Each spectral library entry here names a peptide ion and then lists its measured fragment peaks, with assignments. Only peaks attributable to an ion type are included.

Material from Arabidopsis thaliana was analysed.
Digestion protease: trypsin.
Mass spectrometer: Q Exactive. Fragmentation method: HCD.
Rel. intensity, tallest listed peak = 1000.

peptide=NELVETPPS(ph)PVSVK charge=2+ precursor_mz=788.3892
1) 890.438/1000 [y8]
2) 357.177/932 [b3]
3) 244.093/678 [b2]
4) 1102.519/343 [y10-H2O]
5) 456.245/323 [b4]
6) 1219.598/294 [y11]
7) 991.486/293 [y9]
8) 792.462/215 [y8-H3PO4]
9) 1120.530/209 [y10]
10) 686.336/193 [b6]
11) 1022.552/175 [y10-H3PO4]
12) 529.334/170 [y5]
13) 216.098/145 [a2]
14) 585.288/132 [b5]
15) 893.510/128 [y9-H3PO4]
16) 779.384/114 [prec-H2O²⁺]
17) 598.355/101 [y6-H3PO4]
18) 872.427/99 [y8-H2O]
19) 333.213/94 [y3]
20) 329.182/94 [a3]
21) 226.082/89 [b2-H2O]
22) 1332.685/81 [y12]
23) 793.387/78 [y7]
24) 695.409/76 [y7-H3PO4]
25) 668.323/65 [b6-H2O]
26) 213.160/63 [internal LV]
27) 669.309/49 [b6-NH3]
28) 342.202/49 [internal ELV]
29) 558.234/48 [internal PPS(ph)PV]
30) 185.165/46 [internal LV-CO]
31) 696.334/42 [y6]
32) 339.166/37 [b3-H2O]
33) 557.294/34 [a5]
34) 340.150/34 [b3-NH3]
35) 246.181/33 [y2]
36) 445.723/33 [y8²⁺]
37) 443.251/29 [internal LVET]
38) 428.250/28 [a4]
39) 657.840/28 [y12-H2O²⁺]
40) 973.473/28 [y9-H2O]
41) 330.166/27 [internal VET]
42) 666.846/27 [y12²⁺]
Certainty: high, 99%

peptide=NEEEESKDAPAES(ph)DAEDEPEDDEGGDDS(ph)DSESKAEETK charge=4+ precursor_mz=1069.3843
1) 1110.402/1000 [y20²⁺]
2) 1032.411/828 [b9]
3) 1045.140/581 [prec-H3PO4⁴⁺ isotope]
4) 1045.388/531 [prec-H3PO4⁴⁺ 2nd isotope]
5) 1061.413/524 [y20-H3PO4²⁺]
6) 1232.437/355 [y22²⁺]
7) 1081.707/289 [y29³⁺]
8) 740.604/266 [y20³⁺]
9) 1044.894/261 [prec-H3PO4⁴⁺]
10) 373.135/260 [b3]
11) 1183.450/176 [y22-H3PO4²⁺]
12) 1028.363/176 [b18²⁺]
13) 1200.502/171 [b11]
14) 1296.960/171 [y23²⁺]
15) 1065.132/164 [prec-NH3⁴⁺]
16) 906.330/152 [b16²⁺]
17) 577.283/149 [y5]
18) 502.178/147 [b4]
19) 961.372/145 [b8]
20) 1174.926/141 [y21²⁺]
21) 1165.918/127 [y21-H2O²⁺]
22) 817.807/124 [y15²⁺]
23) 631.220/123 [b5]
24) 997.357/120 [y18²⁺]
25) 1016.390/112 [b9-NH3 isotope]
26) 1332.475/112 [y24²⁺]
27) 841.806/106 [b15²⁺]
28) 1008.485/106 [y9]
29) 457.156/104 [internal PEDD]
30) 979.373/102 [b18-H3PO4²⁺]
31) 1287.951/95 [y23-H2O²⁺]
32) 1015.387/94 [b9-NH3]
33) 792.410/94 [y7]
34) 377.202/92 [y3]
35) 939.842/92 [y17²⁺]
36) 792.818/91 [b15-H3PO4²⁺]
37) 1064.886/90 [prec-H2O⁴⁺]
38) 757.298/90 [b14-H3PO4²⁺]
39) 1329.542/89 [b12]
40) 580.165/88 [internal PAES(ph)D]
41) 504.745/88 [y9²⁺]
42) 806.287/88 [b14²⁺]
43) 1101.395/88 [y20-H2O²⁺]
44) 1247.967/86 [y23-H3PO4²⁺]
45) 506.245/84 [y4]
46) 342.129/83 [internal DEP]
47) 857.339/82 [b16-H3PO4²⁺]
48) 1014.397/80 [b9-H2O]
49) 1344.486/78 [y36³⁺]
50) 963.841/78 [b17²⁺]
51) 586.199/78 [internal PEDDE]
52) 665.274/72 [b12²⁺]
53) 1125.934/72 [y21-H3PO4²⁺]
Certainty: fairly high, 95%